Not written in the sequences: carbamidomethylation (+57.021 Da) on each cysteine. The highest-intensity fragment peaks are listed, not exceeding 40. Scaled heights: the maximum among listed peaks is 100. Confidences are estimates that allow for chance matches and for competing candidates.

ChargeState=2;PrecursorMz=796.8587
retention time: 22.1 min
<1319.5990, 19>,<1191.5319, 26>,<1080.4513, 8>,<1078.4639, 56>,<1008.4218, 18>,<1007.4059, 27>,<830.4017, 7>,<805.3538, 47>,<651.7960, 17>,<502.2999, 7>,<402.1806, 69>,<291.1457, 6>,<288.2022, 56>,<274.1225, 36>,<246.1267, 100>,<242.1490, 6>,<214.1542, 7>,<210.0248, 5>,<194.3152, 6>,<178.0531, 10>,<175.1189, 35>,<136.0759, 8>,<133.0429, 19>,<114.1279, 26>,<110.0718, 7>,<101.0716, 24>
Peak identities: 101.0716 imm Q; 110.0718 imm H; 133.0429 a1; 136.0759 imm Y; 175.1189 y1; 214.1542 internal-LQ-CO; 242.1490 internal-LQ; 246.1267 a2; 274.1225 b2; 402.1806 b3; 651.7960 y11-NH3^2; 805.3538 y6; 1007.4059 y8; 1078.4639 y9; 1191.5319 y10; 1319.5990 y11
Peptide candidates:
1) CLQIASDSHQYDR (99%)
PTMs: only the fixed ones; Backbone bonds with an ion: 6 of 12; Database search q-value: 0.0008; Source protein: Protein-L-isoaspartate O-methyltransferase domain-containing protein 1 (PCMTD1, Q96MG8); Protein positions: 150-162; Neutral mass: 1591.703 Da; Specificity: one end was not made by the enzyme

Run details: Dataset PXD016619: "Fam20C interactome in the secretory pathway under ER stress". Organism: Homo sapiens. Conditions of this sample: strain: HepG2; material: cells; genotype: FLAG-tagged Fam20C overexpression; extract: anti-FLAG immunoprecipitation, in-gel digest. The protein sample was treated with trypsin for digestion. Spectra were recorded on Q Exactive using HCD fragmentation.